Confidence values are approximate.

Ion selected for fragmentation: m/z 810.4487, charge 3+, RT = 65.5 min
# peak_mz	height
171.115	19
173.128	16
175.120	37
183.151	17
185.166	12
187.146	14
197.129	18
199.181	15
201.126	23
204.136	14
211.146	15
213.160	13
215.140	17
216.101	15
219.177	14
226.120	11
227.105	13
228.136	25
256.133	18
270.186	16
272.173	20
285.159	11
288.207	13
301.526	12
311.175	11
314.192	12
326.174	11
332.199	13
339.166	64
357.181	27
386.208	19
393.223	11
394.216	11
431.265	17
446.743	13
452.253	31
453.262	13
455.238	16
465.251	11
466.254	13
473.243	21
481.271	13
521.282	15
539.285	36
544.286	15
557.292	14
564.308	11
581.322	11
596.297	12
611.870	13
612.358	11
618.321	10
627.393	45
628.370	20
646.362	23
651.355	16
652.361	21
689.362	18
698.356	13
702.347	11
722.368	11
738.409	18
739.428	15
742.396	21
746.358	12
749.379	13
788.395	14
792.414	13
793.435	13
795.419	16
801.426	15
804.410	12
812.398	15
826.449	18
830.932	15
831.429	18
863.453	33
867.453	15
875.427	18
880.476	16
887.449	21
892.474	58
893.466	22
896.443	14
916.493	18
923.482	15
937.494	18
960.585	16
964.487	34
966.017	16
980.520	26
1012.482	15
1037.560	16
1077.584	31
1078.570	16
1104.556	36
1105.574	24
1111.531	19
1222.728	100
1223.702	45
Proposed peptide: (fo)-NITLSLVANPSHLEAVDPVVQGK
Assignment confidence: 85%
Lower-ranked matches: none
Mods: formylation on the N-terminus; Monoisotopic mass: 2428.2962 Da; Precursor error: +11.5 ppm; Intensity explained: 30%; From protein: 2-oxoglutarate dehydrogenase-like, mitochondrial (OGDHL, Q9ULD0); Residues: 352-374; Species: Homo sapiens; Neutral mass: 2428.324 Da; Residues the ladder does not order: N1-I2, P10-S11, H12-L13, E14-V16, P18-V19, G22-K23
Ion assignments: y2 = 204.136; a2 = 228.136; b2 = 256.133; int VAN = 285.159; y6^2 = 314.192; y3 = 332.199; b3-H2O = 339.166; b3 = 357.181; y4 = 431.265; b4-H2O = 452.253; y10^2 = 521.282; b5-H2O = 539.285; b5 = 557.292; y6 = 627.393; y12^2 = 646.362; b6-H2O = 652.361; y14^2 = 738.409; y7 = 742.396; y15^2 = 795.419; y16^2 = 830.932; y16^2 M+1 = 831.429; y17^2 = 880.476; b17-NH3^2 = 893.466; b9-NH3 = 937.494; y19^2 = 980.520; y21-H2O^2 = 1078.570

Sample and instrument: The sample was sourced from Homo sapiens. The sample: material: kidney biopsy, formalin-fixed paraffin-embedded; clinical group: focal segmental glomerulosclerosis (children). Cleaved with trypsin. MS/MS on Q Exactive HF, fragmentation by HCD.